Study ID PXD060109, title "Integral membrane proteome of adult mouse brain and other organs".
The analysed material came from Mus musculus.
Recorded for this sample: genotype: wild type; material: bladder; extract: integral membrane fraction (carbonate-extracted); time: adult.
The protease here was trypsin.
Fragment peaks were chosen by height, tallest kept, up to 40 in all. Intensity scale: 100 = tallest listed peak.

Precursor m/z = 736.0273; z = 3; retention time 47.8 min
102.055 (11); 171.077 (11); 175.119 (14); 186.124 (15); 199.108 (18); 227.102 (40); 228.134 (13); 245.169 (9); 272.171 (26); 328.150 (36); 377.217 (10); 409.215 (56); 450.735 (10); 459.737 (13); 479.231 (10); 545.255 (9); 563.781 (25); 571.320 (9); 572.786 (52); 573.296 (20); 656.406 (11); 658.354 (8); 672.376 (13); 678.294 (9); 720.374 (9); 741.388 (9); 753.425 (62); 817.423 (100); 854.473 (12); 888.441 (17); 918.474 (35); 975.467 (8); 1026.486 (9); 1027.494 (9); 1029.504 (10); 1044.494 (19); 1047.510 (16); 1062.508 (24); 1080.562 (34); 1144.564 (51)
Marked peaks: y1 at 175.119, y2 at 272.171, y6 at 720.374, y7 at 817.423, y7²⁺ at 409.215, y8 at 918.474, y8²⁺ at 459.737, y9 at 1047.510, y10 at 1144.564, y10²⁺ at 572.786, b2 at 228.134, b5 at 571.320, b6 at 658.354, b8 at 888.441, b9 at 975.467, b10 at 1062.508, y7-CH4SO at 753.425, y7-CH4SO²⁺ at 377.217, y8-CH4SO at 854.473, y8-H2O²⁺ at 450.735, y9-H2O at 1029.504, y10-CH4SO at 1080.562, y10-H2O²⁺ at 563.781, b7-H2O at 741.388, b9-H2O²⁺ at 479.231, b10-H2O at 1044.494, internal TP at 199.108, internal PE at 227.102, internal PET at 328.150, E immonium at 102.055
Possible sequences:
1) VQK[Carbamidomethyl]GTSTESSPETPM[Oxidation]STLPR: 60%
2) [Carbamidomethyl]-VQKGTSTESSPETPM[Oxidation]STLPR: 5%
Observed mass: 2205.060 Da